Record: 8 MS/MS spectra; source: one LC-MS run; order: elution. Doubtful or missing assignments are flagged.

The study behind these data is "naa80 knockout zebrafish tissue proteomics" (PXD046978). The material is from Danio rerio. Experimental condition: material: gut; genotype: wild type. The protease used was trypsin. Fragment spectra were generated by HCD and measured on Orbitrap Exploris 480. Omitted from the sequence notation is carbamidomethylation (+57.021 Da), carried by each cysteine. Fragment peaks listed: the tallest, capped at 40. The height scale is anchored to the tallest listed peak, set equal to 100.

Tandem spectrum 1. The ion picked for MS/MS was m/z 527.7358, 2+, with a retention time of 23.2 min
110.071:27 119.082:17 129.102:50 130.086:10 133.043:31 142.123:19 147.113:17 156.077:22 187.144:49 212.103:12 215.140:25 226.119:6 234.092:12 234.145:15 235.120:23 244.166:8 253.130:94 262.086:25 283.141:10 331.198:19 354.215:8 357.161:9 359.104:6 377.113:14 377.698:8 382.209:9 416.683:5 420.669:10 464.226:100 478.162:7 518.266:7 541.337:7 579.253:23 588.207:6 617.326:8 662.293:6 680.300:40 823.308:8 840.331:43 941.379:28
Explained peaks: 156.077 [y1] | 253.130 [y2] | 464.226 [y4] | 579.253 [y5] | 680.300 [y6] | 840.331 [y7] | 420.669 [y7(2+)] | 941.379 [y8] | 215.140 [b2] | 235.120 [y2-18] | 662.293 [y6-18] | 823.308 [y7-17] | 357.161 [b3-18] | 187.144 [a2] | 212.103 [internal PN] | 234.092 [internal TC-28] | 262.086 [internal TC] | 359.104 [internal CTD-18] | 377.113 [internal CTD] | 478.162 [internal TCTD] | 110.071 [immonium H] | 133.043 [immonium C(cam)]
Candidate: ITCTDPNPH
Confidence: 0.99

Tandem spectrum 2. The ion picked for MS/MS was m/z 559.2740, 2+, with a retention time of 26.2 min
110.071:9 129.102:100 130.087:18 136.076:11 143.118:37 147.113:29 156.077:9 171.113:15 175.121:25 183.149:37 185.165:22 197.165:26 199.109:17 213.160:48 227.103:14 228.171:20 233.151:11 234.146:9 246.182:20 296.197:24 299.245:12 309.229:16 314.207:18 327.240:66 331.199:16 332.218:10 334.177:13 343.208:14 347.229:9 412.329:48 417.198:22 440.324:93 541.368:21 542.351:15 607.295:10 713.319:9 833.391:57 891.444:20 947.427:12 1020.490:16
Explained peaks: 147.113 [y1] | 607.295 [y5] | 833.391 [y7] | 417.198 [y7(2+)] | 947.427 [y8] | 171.113 [b2] | 129.102 [y1-18] | 130.087 [y1-17] | 143.118 [a2]
Candidate: GLNPETTEEK
Confidence: 0.80

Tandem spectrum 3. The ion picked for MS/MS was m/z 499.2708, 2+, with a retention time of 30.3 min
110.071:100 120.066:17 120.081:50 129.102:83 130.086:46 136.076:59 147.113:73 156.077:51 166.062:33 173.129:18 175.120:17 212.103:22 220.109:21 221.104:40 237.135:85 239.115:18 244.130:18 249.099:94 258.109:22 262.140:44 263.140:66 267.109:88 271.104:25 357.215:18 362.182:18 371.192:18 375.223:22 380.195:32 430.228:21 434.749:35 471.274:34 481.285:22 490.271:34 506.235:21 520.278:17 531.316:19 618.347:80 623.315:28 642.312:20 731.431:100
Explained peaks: 147.113 [y1] | 262.140 [y2] | 375.223 [y3] | 531.316 [y5] | 618.347 [y6] | 731.431 [y7] | 434.749 [y8(2+)] | 267.109 [b2] | 380.195 [b3] | 623.315 [b6] | 129.102 [y1-18] | 130.086 [y1-17] | 244.130 [y2-18] | 357.215 [y3-18] | 249.099 [b2-18] | 362.182 [b3-18] | 506.235 [b5-18] | 239.115 [a2] | 110.071 [immonium H]
Candidate: EHLSGVLDK
Confidence: 0.99

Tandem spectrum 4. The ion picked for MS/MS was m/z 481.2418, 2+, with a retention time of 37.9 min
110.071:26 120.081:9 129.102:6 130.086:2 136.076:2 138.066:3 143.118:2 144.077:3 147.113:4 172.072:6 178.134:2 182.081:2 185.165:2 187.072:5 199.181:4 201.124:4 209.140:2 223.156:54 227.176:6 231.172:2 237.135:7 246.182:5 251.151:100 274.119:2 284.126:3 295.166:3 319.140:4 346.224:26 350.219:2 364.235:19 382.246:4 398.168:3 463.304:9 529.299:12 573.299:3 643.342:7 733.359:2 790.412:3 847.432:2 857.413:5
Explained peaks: 147.113 [y1] | 246.182 [y2] | 529.299 [y5] | 643.342 [y6] | 790.412 [y7] | 847.432 [y8] | 172.072 [b2] | 319.140 [b3] | 129.102 [y1-18] | 130.086 [y1-17] | 144.077 [a2] | 120.081 [immonium F]
Candidate: NGFNPADVK
Confidence: 0.95

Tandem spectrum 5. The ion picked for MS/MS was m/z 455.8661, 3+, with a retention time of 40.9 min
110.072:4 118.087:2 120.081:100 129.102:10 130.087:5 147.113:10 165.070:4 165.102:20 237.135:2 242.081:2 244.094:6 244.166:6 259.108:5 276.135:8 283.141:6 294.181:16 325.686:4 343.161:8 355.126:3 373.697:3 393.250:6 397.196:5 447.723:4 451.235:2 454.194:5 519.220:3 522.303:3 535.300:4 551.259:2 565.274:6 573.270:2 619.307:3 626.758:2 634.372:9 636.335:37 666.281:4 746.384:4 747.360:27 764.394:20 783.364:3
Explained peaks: 147.113 [y1] | 244.166 [y2] | 626.758 [y10(2+)] | 129.102 [y1-18] | 130.087 [y1-17] | 573.270 [y5-64] | 110.072 [immonium H] | 120.081 [immonium F]
Candidate: ITDDFHDM[Oxidation]MPK
Confidence: 0.25
Competing matches: ITDDFHDMM[Oxidation]PK 0.20

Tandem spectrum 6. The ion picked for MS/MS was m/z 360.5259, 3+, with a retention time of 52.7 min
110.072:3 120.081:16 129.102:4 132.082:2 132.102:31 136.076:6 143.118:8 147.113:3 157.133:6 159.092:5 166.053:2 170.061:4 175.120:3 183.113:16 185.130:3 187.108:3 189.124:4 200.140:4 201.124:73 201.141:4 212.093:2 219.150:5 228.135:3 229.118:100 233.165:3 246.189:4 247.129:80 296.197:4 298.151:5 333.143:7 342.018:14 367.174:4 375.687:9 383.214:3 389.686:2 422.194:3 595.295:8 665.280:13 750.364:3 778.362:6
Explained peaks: 132.102 [y1] | 189.124 [y2] | 422.194 [b3] | 665.280 [b5] | 333.143 [b5(2+)] | 778.362 [b6] | 389.686 [b6(2+)] | 750.364 [a6] | 110.072 [immonium H] | 120.081 [immonium F]
Candidate: FHHENIIGI
Confidence: 0.98

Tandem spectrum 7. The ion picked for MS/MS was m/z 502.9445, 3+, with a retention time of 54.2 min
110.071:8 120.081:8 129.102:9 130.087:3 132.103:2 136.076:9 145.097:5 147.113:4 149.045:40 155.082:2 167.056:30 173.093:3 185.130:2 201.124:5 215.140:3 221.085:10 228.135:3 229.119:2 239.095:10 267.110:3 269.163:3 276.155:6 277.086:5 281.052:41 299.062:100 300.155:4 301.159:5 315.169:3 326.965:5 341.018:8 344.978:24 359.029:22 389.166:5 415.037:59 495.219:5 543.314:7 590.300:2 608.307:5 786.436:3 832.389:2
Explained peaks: 147.113 [y1] | 276.155 [y2] | 543.314 [y5] | 786.436 [y7] | 267.110 [b2] | 495.219 [b4] | 608.307 [b5] | 129.102 [y1-18] | 130.087 [y1-17] | 590.300 [b5-18] | 110.071 [immonium H]
Candidate: HELDLLDKPGLEK
Confidence: 0.90

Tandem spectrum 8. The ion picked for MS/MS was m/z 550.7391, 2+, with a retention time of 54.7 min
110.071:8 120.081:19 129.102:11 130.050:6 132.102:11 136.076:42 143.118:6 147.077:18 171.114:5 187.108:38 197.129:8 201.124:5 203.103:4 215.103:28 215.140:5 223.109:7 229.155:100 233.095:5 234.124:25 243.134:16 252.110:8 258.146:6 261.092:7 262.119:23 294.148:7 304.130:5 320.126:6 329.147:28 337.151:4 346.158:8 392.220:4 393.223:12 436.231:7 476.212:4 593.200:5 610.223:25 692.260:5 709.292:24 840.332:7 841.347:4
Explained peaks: 132.102 [y1] | 252.110 [b2] | 610.223 [b5] | 709.292 [b6] | 840.332 [b7] | 243.134 [y2-18] | 593.200 [b5-17] | 692.260 [b6-17] | 110.071 [immonium H]
Candidate: NHDNEVMEL
Confidence: 0.99